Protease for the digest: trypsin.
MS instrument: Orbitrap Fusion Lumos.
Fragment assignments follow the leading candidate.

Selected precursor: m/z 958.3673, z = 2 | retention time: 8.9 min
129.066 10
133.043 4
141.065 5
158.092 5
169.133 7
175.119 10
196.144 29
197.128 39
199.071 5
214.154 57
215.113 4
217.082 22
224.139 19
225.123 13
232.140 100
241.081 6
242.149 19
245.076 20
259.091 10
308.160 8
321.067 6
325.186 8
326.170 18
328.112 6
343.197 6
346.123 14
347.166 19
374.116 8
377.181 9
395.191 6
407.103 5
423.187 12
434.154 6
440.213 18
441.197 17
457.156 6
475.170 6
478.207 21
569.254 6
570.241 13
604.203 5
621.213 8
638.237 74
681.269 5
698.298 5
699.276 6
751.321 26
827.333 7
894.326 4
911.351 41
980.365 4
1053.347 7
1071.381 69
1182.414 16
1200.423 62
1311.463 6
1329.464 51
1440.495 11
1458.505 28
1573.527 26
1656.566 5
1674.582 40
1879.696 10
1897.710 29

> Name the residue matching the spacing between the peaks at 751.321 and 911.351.
They sit 160.030 apart, and that matches cysteine (C) with carbamidomethylation (residue mass 160.031).

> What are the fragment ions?
133.043 (immonium C(cam)), 158.092 (y1-NH3+), 175.119 (y1+), 199.071 (int(TD-H2O)), 214.154 (a2+), 215.113 (y2-NH3+), 217.082 (int(TD)), 224.139 (b2-H2O+), 225.123 (b2-NH3+), 232.140 (y2+), 241.081 (int(EE-H2O)), 242.149 (b2+), 245.076 (int(DE)), 259.091 (int(EE)), 321.067 (int(C(+57.02)C(+57.02))), 325.186 (b3-H2O+), 326.170 (b3-NH3+), 328.112 (int(TDE-H2O)), 343.197 (b3+), 346.123 (int(TDE)), 347.166 (y3+), 374.116 (int(DEE)), 407.103 (int(C(+57.02)MD)), 434.154 (int(C(+57.02)C(+57.02)I)), 440.213 (b4-H2O+), 441.197 (b4-NH3+), 475.170 (int(TDEE)), 478.207 (y4+), 569.254 (b5-H2O+), 570.241 (b5-NH3+), 621.213 (y5-NH3+), 638.237 (y5+), 698.298 (b6-H2O+), 699.276 (b6-NH3+), 751.321 (y6+), 827.333 (b7-H2O+), 911.351 (y7+), 1071.381 (y8+), 1182.414 (y9-H2O+), 1200.423 (y9+), 1311.463 (y10-H2O+), 1329.464 (y10+), 1440.495 (y11-H2O+), 1458.505 (y11+), 1573.527 (y12+), 1656.566 (y13-H2O+), 1674.582 (y13+)

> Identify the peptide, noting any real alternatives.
{"QLTDEEEC(+57.02)C(+57.02)IC(+57.02)MDGR": "99%"}